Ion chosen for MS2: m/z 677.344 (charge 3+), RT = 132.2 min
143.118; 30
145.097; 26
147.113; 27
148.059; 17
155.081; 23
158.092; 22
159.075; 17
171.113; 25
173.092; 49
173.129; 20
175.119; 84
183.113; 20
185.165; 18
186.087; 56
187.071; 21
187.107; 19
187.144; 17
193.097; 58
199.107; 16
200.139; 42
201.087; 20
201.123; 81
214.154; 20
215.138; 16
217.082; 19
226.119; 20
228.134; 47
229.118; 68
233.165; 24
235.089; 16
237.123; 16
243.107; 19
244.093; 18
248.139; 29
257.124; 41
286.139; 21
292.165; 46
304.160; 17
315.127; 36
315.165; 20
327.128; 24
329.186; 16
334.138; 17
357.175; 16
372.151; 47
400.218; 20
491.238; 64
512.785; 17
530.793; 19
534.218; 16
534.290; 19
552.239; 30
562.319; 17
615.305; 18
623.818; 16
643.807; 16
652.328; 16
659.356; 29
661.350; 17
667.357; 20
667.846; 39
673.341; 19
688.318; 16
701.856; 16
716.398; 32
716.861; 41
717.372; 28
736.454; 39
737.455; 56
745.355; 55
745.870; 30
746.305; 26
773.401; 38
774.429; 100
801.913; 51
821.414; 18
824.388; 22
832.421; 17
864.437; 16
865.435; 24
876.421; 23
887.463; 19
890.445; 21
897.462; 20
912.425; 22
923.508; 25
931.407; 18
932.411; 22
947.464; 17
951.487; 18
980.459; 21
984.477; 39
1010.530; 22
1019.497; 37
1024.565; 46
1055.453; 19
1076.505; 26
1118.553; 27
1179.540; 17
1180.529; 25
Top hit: (cam)-AGADIISVQVEAC(cam)PHLHR - high, 90%
Mods: carbamidomethylation on the N-terminus and carbamidomethylation on C13; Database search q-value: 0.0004; Residues the ladder does not order: A12-P14, H15-H17
Fragment matches:
y(1) 175.119
y(4) 562.319
y(7) 890.445
y(8) 1019.497
y(9) 1118.553
y(10)++ 623.818
y(11)++ 673.341
y(12)++ 716.861
y(13)++ 773.401
y(15)++ 887.463
y(17)++ 951.487
b(2) 186.087
b(3) 257.124
b(4) 372.151
y(10)-NH3++ 615.305
a(2) 158.092

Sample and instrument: Recorded for this sample: organism: Synechococcus; treatment: cyanophage infection. The digest was prepared with trypsin. Spectra were acquired by HCD fragmentation; the instrument was Q Exactive.